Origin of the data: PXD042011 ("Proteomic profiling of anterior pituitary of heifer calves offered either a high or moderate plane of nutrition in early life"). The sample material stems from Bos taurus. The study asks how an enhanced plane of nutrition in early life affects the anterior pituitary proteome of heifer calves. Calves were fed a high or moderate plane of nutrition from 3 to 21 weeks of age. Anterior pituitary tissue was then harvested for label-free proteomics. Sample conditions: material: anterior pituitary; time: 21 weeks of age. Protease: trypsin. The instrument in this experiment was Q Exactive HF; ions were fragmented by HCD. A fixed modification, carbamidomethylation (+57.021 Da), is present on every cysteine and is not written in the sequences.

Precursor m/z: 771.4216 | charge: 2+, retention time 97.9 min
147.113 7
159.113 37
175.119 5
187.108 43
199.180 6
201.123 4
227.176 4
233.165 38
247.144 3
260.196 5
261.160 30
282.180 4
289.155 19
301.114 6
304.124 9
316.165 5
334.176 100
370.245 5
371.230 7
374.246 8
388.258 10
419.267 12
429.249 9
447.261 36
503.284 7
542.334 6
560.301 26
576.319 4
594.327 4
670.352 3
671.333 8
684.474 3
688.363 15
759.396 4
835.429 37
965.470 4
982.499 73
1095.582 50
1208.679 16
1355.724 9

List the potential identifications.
{"SVFIIFFQGDQLK": "99%"}

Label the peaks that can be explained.
y1 (147.113), a2 (159.113), b2 (187.108), II-CO internal (199.180), II internal (227.176), FI-CO internal (233.165), VF internal (247.144), y2 (260.196), FI internal (261.160), QGD internal (301.114), b3-H2O (316.165), b3 (334.176), y3-H2O (370.245), y3-NH3 (371.230), FII internal (374.246), y3 (388.258), a4 (419.267), b4-H2O (429.249), b4 (447.261), y4 (503.284), b5-H2O (542.334), y5 (560.301), y6-H2O (670.352), y6-NH3 (671.333), y6 (688.363), y7 (835.429), y8-NH3 (965.470), y8 (982.499), y9 (1095.582), y10 (1208.679), y11 (1355.724)